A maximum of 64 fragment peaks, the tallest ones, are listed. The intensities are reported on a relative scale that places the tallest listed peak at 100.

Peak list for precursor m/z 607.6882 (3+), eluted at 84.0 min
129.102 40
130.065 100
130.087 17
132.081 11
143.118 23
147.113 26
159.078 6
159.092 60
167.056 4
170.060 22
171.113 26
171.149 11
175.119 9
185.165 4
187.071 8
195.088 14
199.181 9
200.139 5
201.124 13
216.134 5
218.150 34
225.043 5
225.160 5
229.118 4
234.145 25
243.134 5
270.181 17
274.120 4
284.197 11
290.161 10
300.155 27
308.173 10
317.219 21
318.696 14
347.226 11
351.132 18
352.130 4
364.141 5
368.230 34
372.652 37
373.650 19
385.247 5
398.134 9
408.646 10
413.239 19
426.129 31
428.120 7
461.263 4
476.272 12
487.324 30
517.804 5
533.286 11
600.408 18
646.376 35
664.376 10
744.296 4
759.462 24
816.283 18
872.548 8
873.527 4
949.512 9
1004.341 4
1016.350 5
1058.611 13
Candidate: HGLKDLVGELLGIELSK
Estimated probability: 0.55
Close rivals: HGLKDLVGEILGIELSK 0.20; HGLKDLVGEILGIEISK 0.20
I/L variants: identical fragment masses.
Precursor neutral mass: 1820.043 Da
Ion assignments, assuming the first:
y1-H2O	129.10
y6	646.38
internal GEL	300.16
y1	147.11
y2	234.15
y7	759.46
internal GELL	413.24
y1-NH3	130.09
internal LVG	270.18
b2	195.09
y10	1058.61
y4	476.27
y3	347.23
internal LLG	284.20
b5-H2O	533.29
b3-H2O	290.16
b3	308.17
b6	664.38
b9	949.51
y8	872.55
y2-H2O	216.13

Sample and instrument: Sample: Hyphomicrobium sp. MC8b. Recorded for this sample: strain: MC8b; material: cells; medium: mineral minimal medium; time: exponential phase; genome: PRJEB40967. The proteins underwent trypsin digestion. Mass spectrometer used: Q Exactive HF.